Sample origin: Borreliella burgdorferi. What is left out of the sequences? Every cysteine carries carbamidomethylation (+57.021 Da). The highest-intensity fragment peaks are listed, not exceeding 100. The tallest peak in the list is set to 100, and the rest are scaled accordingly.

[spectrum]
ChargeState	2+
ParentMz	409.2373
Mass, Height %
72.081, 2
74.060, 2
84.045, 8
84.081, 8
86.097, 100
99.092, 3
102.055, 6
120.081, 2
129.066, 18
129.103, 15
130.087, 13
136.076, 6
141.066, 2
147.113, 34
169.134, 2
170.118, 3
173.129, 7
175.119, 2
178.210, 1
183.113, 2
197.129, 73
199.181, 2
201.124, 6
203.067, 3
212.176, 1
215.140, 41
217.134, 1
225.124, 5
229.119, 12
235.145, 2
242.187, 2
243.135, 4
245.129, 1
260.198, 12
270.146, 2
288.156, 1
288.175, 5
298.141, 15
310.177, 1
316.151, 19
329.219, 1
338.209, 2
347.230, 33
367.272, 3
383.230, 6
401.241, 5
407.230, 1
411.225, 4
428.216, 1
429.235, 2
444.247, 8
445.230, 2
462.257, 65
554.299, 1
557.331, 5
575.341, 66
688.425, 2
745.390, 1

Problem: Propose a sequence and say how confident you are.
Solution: {"(+42.01)-SIIN(+0.98)SLK": "very high"}

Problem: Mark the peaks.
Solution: imm. K-NH3 (84.08), imm. L/I (86.10), a1 (102.06), y1-H2O (129.10), y1-NH3 (130.09), y1 (147.11), int. SL-CO (173.13), int. SL-H2O (183.11), int. SL (201.12), int. N(+0.98)S (203.07), a2 (215.14), b2-H2O (225.12), int. IN(+0.98) (229.12), y2-H2O (242.19), b2 (243.14), y2 (260.20), y5²⁺ (288.18), int. IN(+0.98)S-H2O (298.14), int. IN(+0.98)S (316.15), y3-H2O (329.22), b3-H2O (338.21), y3 (347.23), int. IIN(+0.98)S (429.24), y4-H2O (444.25), y4-NH3 (445.23), y4 (462.26), y5-H2O (557.33), y5 (575.34), y6 (688.43)

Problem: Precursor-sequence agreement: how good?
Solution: Theoretical m/z 409.2369; mass error +0.9 ppm.

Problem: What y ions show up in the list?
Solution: y1, y2, y3, y4, y5 and y6.

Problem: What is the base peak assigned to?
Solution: It is imm. L/I at m/z 86.097: the immonium ion of leucine or isoleucine.

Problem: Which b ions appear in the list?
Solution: b2.